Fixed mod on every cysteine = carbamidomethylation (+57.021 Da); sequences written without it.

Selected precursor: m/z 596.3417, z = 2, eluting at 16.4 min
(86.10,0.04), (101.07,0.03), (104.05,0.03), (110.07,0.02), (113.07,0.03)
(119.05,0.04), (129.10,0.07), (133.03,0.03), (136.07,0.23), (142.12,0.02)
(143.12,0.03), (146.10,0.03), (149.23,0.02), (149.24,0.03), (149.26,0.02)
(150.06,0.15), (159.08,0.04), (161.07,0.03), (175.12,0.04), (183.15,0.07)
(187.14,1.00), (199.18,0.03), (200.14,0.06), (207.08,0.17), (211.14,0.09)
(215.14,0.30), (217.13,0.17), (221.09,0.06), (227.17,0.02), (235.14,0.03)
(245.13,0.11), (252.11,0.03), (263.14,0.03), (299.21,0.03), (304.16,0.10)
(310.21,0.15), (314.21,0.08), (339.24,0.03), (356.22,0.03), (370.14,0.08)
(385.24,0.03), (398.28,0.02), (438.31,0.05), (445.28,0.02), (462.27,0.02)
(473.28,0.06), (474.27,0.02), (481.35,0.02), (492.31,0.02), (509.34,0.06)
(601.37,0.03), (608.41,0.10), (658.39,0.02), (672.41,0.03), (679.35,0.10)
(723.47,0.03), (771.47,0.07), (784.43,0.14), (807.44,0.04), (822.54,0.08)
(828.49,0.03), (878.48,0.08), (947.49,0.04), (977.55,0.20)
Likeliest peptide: TIVAKPIVYGM
Match confidence: 99%
PTMs: none
Molecular formula: C56H94N12O14S
Calculated monoisotopic mass: 1190.6733 Da
Error: -3.7 ppm
Matched intensity: 67%
Bonds covered: 8 of 10
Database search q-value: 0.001
Protein match: Uncharacterized solute-binding protein MMP1652 (MMP1652, P61618)
Position in protein: 268-278
Protein's organism: Methanococcus maripaludis
Neutral mass: 1190.669 Da
Residues the ladder does not order: T1-I2, P6-I7
Ions assigned: 86.10 (L/I immonium); 104.05 (M immonium); 136.07 (Y immonium); 150.06 (y1); 183.15 (internal-PI-CO); 187.14 (a2); 200.14 (internal-AK); 207.08 (y2); 211.14 (internal-PI); 215.14 (b2); 221.09 (internal-YG); 235.14 (internal-VY-CO); 263.14 (internal-VY); 299.21 (internal-VAK); 310.21 (internal-PIV); 314.21 (b3); 339.24 (internal-KPI); 370.14 (y3); 385.24 (b4); 438.31 (internal-KPIV); 473.28 (internal-PIVY); 679.35 (y6); 723.47 (b7); 807.44 (y7); 822.54 (b8); 878.48 (y8); 977.55 (y9)

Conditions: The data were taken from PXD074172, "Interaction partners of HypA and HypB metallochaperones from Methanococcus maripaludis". This one is from Methanococcus maripaludis. Digest: trypsin. Recorded on Orbitrap Fusion Lumos.